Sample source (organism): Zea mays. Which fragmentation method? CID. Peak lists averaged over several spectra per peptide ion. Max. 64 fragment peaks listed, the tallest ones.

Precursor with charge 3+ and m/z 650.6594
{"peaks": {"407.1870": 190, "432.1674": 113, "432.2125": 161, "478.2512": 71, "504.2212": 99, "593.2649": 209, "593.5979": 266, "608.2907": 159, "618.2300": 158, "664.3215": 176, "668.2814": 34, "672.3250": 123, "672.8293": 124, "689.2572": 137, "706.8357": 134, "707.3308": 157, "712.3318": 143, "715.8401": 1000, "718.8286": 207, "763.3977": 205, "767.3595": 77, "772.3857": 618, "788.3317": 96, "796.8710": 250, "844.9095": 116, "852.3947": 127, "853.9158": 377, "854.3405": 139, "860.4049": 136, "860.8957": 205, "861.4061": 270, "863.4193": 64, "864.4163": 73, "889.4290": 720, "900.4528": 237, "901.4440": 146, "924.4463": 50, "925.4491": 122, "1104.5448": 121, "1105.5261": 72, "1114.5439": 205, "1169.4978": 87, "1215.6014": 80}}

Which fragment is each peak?
y(13)^2 = 715.8401 | y(16)^2 = 889.4290 | y(14)^2 = 772.3857 | y(15)^2 = 853.9158 | y(8) = 900.4528 | y(7) = 763.3977 | y(10) = 1114.5439 | b(4) = 407.1870 | y(6) = 664.3215 | y(11)^2 = 608.2907 | y(13)-NH3^2 = 707.3308 | y(8) iso1 = 901.4440 | y(13)-H2O^2 = 706.8357 | b(13)^2 iso1 = 672.8293 | b(13)^2 = 672.3250 | y(15)-H2O^2 = 844.9095 | internal-SQTD = 432.1674 | y(11) = 1215.6014

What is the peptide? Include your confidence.
TAAYISQTDVHVGEMTVK (very high, 99%)

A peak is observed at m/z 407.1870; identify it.
Ion b(4) is the peak at m/z 407.1870: the first 4 residues (TAAY), charge 1+.